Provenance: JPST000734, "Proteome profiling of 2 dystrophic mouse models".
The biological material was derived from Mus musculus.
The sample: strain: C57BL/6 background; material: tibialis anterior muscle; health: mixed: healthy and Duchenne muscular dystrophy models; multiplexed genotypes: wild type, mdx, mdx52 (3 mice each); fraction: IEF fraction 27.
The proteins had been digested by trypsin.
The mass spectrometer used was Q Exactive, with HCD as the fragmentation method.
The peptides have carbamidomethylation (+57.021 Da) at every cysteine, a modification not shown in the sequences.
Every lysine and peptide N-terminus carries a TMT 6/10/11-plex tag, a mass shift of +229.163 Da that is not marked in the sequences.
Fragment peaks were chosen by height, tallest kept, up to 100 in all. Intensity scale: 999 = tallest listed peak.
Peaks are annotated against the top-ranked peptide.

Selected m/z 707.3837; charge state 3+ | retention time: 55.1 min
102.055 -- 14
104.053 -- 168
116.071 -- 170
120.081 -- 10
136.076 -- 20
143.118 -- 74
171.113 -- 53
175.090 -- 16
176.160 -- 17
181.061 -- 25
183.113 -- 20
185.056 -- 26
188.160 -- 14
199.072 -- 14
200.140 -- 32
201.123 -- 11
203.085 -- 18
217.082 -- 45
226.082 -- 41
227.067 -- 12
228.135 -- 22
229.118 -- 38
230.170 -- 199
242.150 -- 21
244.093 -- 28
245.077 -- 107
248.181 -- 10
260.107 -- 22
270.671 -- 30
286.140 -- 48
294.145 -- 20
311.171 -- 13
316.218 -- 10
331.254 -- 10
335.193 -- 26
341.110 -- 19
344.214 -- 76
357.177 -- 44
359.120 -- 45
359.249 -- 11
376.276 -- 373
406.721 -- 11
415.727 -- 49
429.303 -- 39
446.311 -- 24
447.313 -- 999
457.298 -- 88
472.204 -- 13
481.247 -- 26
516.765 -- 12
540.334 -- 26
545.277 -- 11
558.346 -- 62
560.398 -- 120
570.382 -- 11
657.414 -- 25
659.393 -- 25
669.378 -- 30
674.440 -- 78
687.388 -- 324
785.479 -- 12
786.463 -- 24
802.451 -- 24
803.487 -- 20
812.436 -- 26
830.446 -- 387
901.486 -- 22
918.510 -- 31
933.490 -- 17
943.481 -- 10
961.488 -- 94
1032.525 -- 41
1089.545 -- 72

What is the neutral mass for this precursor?
The calculation (m/z − 1.00728) × 3 returns 2119.129 Da.

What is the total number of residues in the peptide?
Peptide length = 15 residues.

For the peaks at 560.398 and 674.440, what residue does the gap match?
The residue mass of asparagine (N) is 114.043, which matches the gap of 114.042.

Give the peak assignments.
{"y1 +K": 376.276, "y2 +A": 447.313, "y3 +I": 560.398, "y4 +N": 674.440, "y5 +E": 803.487, "y6 +D": 918.510, "b1 +N": 344.214, "b2 +L": 457.298, "b3 +T": 558.346, "b4 +E": 687.388, "b5 +E[Methyl]": 830.446, "b6 +M": 961.488, "b7 +A": 1032.525, "b8 +G": 1089.545, "y1-NH3": 359.249, "y4-NH3": 657.414, "y5-H2O": 785.479, "y5-NH3": 786.463, "y6-NH3": 901.486, "b3-H2O": 540.334, "b4-H2O": 669.378, "b5-H2O": 812.436, "b6-H2O": 943.481, "a1": 316.218, "a2": 429.303, "a4": 659.393, "a5": 802.451, "a6": 933.490, "internal-GL-CO": 143.118, "internal-GL": 171.113, "internal-MA-CO": 175.090, "internal-NI-CO": 200.140, "internal-LD-CO": 201.123, "internal-MA": 203.085, "internal-DE-CO": 217.082, "internal-EN-H2O": 226.082, "internal-DE-H2O": 227.067, "internal-NI": 228.135, "internal-LD": 229.118, "internal-AGL": 242.150, "internal-EN": 244.093, "internal-DE": 245.077, "internal-MAG": 260.107, "internal-GLD": 286.140, "internal-DEN-H2O": 341.110, "internal-ENI": 357.177, "internal-DEN": 359.120, "internal-LDEN": 472.204, "immonium E": 102.055, "immonium M": 104.053, "tag ion": 230.170}

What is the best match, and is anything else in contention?
1) NLTEE[Methyl]MAGLDENIAK [0.90]

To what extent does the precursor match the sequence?
The mass error is +2.6 ppm, as the calculated m/z is 707.3818.

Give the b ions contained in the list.
b1, b2, b3, b4, b5, b6, b7 and b8.